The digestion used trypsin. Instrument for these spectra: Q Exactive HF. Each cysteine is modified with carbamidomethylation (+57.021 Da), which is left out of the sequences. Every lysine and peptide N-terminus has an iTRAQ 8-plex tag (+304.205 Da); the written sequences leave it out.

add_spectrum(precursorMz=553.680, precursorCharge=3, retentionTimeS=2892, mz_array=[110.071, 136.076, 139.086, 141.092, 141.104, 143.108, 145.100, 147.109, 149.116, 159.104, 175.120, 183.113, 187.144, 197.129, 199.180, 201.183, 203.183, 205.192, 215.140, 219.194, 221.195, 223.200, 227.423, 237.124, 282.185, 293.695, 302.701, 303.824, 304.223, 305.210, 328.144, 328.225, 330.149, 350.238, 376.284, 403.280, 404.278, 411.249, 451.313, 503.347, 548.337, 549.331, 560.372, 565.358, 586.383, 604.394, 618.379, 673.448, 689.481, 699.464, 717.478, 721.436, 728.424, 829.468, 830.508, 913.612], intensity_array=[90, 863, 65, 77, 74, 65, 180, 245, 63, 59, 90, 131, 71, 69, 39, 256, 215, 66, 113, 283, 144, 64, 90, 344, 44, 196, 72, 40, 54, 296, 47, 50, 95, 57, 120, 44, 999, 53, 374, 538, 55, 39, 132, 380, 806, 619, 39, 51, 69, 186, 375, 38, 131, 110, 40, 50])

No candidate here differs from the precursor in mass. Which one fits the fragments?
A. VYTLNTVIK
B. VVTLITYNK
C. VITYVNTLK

Selected: B, VVTLITYNK.

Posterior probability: 99%
Fragment annotation: 451.313 y1 | 565.358 y2 | 728.424 y3 | 829.468 y4 | 404.278 b1 | 503.347 b2 | 604.394 b3 | 717.478 b4 | 548.337 y2-NH3 | 586.383 b3-H2O | 699.464 b4-H2O | 376.284 a1 | 689.481 a4 | 187.144 internal TL-CO | 197.129 internal TL-H2O | 215.140 internal TL | 136.076 Imm-Y | 305.210 tag ion